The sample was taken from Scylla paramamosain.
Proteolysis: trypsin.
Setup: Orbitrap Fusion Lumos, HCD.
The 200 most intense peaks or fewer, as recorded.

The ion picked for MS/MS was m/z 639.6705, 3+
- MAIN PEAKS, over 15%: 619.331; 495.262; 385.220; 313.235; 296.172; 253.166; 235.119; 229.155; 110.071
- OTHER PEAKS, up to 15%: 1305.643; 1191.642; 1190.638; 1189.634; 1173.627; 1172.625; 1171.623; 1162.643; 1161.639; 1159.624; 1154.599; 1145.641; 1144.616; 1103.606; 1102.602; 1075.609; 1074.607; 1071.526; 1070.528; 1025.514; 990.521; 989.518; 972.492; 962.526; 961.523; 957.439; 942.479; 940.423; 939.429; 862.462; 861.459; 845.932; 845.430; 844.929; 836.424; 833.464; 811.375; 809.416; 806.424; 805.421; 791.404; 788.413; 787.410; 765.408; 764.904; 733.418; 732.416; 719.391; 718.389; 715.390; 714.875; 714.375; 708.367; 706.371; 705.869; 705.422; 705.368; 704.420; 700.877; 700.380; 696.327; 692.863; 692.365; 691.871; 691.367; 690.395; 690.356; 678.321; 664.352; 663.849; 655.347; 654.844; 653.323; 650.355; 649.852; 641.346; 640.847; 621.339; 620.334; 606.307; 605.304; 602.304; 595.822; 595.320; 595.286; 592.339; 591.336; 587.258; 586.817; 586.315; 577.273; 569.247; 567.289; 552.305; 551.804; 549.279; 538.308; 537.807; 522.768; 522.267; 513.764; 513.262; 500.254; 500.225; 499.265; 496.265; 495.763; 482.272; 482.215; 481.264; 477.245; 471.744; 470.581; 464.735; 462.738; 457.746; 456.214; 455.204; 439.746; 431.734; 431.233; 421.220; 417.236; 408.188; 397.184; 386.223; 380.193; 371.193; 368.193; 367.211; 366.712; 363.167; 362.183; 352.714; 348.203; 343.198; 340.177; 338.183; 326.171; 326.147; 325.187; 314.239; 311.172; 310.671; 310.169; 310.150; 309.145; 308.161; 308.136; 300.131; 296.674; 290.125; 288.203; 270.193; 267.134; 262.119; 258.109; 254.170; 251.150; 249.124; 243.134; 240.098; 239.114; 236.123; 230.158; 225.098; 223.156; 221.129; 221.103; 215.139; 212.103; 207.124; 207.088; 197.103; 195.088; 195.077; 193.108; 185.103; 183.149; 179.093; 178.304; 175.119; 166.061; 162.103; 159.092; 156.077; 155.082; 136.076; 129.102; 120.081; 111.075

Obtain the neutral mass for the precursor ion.
1915.990 Da, the result of (m/z minus 1.00728) times 3.

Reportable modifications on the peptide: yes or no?
The answer is no.

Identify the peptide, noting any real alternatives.
IRDPHLEQLSHTFNPL
Match probability: 99%

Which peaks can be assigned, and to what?
imm(H) (110.071); imm(H) isotope (111.075); imm(F) (120.081); internal SH-CO (197.103); internal SH-H2O (207.088); internal PH-CO (207.124); internal NP (212.103); internal LE-CO (215.139); internal HT-H2O (221.103); internal TF-CO (221.129); internal HL-CO (223.156); internal SH (225.098); y2 (229.155); y2 isotope (230.158); internal PH (235.119); internal PH isotope (236.123); internal HT (239.114); internal EQ-H2O (240.098); internal LE (243.134); internal TF (249.124); internal HL (251.150); b2-NH3 (253.166); b2-NH3 isotope (254.170); internal EQ (258.109); internal FN (262.119); b2 (270.193); internal SHT-H2O (308.136); b5²⁺ (310.169); b5²⁺ isotope (310.671); b5²⁺ 2nd isotope (311.172); y3-H2O (325.187); internal SHT (326.147); y3-NH3 (326.171); internal LSH (338.183); y3 (343.198); internal PHL (348.203); internal HLE-H2O (362.183); internal TFN (363.167); b6²⁺ (366.712); b6²⁺ isotope (367.211); b3-NH3 (368.193); internal LEQ (371.193); internal HLE (380.193); b3 (385.220); b3 isotope (386.223); b7²⁺ (431.233); b7²⁺ isotope (431.734); internal PHLE (477.245); b4 (482.272); b8²⁺ (495.262); b8²⁺ isotope (495.763); b8²⁺ 2nd isotope (496.265); internal HTFN (500.225); b9²⁺ (551.804); b9²⁺ isotope (552.305); b10-H2O²⁺ (586.315); b10-H2O²⁺ isotope (586.817); a5 (591.336); a5 isotope (592.339); b10²⁺ (595.320); b10²⁺ isotope (595.822); b5-NH3 (602.304); internal PHLEQ (605.304); internal PHLEQ isotope (606.307); b5 (619.331); b5 isotope (620.334); b5 2nd isotope (621.339); b11-H2O²⁺ (654.844); b11-H2O²⁺ isotope (655.347); b11²⁺ (663.849); b11²⁺ isotope (664.352); a6 (704.420); b12-H2O²⁺ (705.368); a6 isotope (705.422); b12-H2O²⁺ isotope (705.869); b12-H2O²⁺ 2nd isotope (706.371); b12²⁺ (714.375); b12²⁺ isotope (714.875); b6-NH3 (715.390); internal PHLEQL (718.389); internal PHLEQL isotope (719.391); b6 (732.416); b6 isotope (733.418); a7 (833.464); b14-NH3²⁺ (836.424); b14²⁺ (844.929); b14²⁺ isotope (845.430); b14²⁺ 2nd isotope (845.932); b7 (861.459); b7 isotope (862.462); a8 (961.523); a8 isotope (962.526); b8-NH3 (972.492); b8 (989.518); b8 isotope (990.521); a9 (1074.607); a9 isotope (1075.609); b9 (1102.602); b9 isotope (1103.606); a10 (1161.639); a10 isotope (1162.643); b10-H2O (1171.623); b10-H2O isotope (1172.625); b10-H2O 2nd isotope (1173.627); b10 (1189.634); b10 isotope (1190.638); b10 2nd isotope (1191.642)

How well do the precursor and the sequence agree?
m/z calculated: 639.6708. Resulting error: -0.4 ppm.

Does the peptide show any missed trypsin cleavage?
The chain stayed uncut after R2, which makes 1.

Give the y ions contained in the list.
y2 and y3.

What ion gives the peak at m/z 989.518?
The peak at m/z 989.518 is the ion b8, which here means the first 8 residues (IRDPHLEQ), charge 1+.